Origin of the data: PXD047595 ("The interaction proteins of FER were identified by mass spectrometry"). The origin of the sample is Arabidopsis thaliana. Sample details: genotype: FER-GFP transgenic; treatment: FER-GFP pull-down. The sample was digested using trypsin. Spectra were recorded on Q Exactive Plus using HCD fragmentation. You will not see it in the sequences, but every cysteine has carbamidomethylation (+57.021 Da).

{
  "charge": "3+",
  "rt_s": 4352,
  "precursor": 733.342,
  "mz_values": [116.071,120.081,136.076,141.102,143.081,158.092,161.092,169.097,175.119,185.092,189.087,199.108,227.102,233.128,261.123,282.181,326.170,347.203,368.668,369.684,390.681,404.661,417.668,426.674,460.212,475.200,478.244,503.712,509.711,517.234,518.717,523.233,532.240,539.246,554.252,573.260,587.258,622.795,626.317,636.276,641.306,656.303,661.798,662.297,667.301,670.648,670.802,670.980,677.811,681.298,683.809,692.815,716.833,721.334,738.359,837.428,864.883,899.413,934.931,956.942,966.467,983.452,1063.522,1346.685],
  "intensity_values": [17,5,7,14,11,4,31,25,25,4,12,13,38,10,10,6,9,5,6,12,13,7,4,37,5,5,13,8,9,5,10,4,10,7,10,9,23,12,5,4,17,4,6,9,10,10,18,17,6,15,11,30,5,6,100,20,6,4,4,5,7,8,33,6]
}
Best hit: TSPALTQDPSVPEVPYMTAR + a calcium ion in place of two protons (+37.947 Da) (site open) (0.90)
Neutral mass: 2197.004 Da
Matched peaks:
  136.076 imm(Y)
  158.092 y1-17
  161.092 a2
  175.119 y1
  189.087 b2
  282.181 internal-PAL
  326.170 internal-VPE
  347.203 y3
  369.684 y6(2+)
  478.244 y4
  641.306 y5
  670.648 y18(3+)
  670.980 y18(3+) M+1
  721.334 y6-17
  738.359 y6
  837.428 y7
  864.883 y15(2+)
  956.942 y17(2+)
  966.467 y8
  1063.522 y9
  1346.685 y12